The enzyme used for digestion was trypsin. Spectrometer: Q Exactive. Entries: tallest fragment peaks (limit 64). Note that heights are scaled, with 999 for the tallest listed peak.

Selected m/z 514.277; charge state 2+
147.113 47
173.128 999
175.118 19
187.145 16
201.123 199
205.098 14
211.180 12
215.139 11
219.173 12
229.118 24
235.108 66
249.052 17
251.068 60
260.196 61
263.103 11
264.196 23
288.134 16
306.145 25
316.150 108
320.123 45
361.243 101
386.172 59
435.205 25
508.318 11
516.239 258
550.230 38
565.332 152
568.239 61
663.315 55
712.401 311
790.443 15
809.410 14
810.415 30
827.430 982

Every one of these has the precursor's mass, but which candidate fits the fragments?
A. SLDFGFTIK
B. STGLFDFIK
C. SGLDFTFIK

Choice A (SLDFGFTIK).

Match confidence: very strong
Identified fragments:
- 147.11: y1+
- 173.13: a2+
- 187.15: internal TI-CO
- 201.12: b2+
- 205.10: internal FG
- 215.14: internal TI
- 229.12: internal LD
- 235.11: internal DF-CO
- 260.20: y2+
- 263.10: internal DF
- 288.13: internal GFT-H2O
- 306.15: internal GFT
- 316.15: b3+
- 320.12: internal DFG
- 361.24: y3+
- 508.32: y4+
- 565.33: y5+
- 712.40: y6+
- 809.41: y7-H2O+
- 827.43: y7+